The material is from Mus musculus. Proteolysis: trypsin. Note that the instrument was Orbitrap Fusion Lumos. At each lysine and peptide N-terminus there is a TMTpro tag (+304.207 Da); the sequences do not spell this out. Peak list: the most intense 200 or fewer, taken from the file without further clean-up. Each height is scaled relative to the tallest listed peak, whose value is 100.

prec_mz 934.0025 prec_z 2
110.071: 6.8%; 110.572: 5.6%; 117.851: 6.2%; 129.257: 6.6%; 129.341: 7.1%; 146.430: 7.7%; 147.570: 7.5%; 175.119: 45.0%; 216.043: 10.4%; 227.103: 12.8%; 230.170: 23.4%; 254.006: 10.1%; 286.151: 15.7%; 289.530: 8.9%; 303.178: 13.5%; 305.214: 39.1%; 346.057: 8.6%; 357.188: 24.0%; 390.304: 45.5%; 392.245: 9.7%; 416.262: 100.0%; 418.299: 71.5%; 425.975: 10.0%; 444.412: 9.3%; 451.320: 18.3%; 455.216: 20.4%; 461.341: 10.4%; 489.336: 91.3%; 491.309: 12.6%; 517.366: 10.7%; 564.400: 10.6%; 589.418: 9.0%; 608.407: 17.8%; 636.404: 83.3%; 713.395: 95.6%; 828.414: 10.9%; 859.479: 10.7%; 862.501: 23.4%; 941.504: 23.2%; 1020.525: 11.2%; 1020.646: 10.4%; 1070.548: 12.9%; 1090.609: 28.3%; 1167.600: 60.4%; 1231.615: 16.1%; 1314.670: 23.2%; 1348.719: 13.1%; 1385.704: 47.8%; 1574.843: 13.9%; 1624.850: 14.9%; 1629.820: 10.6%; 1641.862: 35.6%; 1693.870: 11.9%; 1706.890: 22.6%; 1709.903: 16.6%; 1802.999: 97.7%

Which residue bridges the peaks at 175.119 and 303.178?
Difference 128.059, in line with glutamine (Q) (residue mass 128.059).

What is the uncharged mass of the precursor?
First m/z − 1.00728, then × 2: 1865.990 Da.

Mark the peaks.
ion	m/z
y1	175.119
y2	303.178
y3	416.262
b1	418.299
b2	489.336
b3	636.404
b5	862.501
b7	1090.609
y2-17	286.151
y6-64	713.395
y8-64	941.504
y9-64	1070.548
y10-64	1167.600
y11-64	1314.670
y12-64	1385.704
a1	390.304
a2	461.341
a3	608.407
internal PE	227.103
internal PELD	455.216
intact tag	305.214

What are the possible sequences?
LAFPELDM[+15.9949]VDLQR - 0.99